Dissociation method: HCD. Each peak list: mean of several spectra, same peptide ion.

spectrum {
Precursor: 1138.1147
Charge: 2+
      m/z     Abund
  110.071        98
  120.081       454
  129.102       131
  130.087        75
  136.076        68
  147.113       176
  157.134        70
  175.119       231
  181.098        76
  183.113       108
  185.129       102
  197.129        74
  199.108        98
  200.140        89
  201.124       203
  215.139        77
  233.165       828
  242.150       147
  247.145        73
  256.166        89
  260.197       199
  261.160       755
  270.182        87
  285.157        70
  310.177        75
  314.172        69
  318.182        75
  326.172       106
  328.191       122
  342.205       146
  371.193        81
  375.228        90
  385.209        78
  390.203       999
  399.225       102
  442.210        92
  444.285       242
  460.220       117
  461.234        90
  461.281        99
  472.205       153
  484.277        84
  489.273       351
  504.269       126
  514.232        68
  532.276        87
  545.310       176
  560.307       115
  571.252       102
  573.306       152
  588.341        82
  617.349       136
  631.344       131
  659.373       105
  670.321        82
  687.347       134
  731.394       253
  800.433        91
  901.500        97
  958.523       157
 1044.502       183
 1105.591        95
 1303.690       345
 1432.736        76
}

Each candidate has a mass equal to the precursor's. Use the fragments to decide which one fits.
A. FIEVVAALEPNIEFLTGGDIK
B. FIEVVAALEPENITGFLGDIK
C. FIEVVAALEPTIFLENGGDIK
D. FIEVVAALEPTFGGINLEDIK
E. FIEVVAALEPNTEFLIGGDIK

D, peptide FIEVVAALEPTFGGINLEDIK.

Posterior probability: 0.99
What each peak is:
120.081,Imm-F
129.102,y1-H2O
130.087,y1-NH3
147.113,y1
157.134,int AL-CO
181.098,int PT-H2O
185.129,int AL
199.108,int PT
233.165,a2
242.150,int VAA
256.166,int AAL
260.197,y2
261.160,b2
270.182,int VVA
285.157,int GIN
310.177,int EVV-H2O
314.172,int ALE
328.191,int EVV
342.205,int IEV
375.228,y3
385.209,int AALE
390.203,b3
399.225,int EVVA
460.220,int PTFGG
461.281,a4
472.205,int NLED
489.273,b4
504.269,y4
573.306,int PTFGGI
588.341,b5
617.349,y5
659.373,b6
731.394,y6
901.500,y8
958.523,y9
1105.591,y10
1303.690,y12
1432.736,y13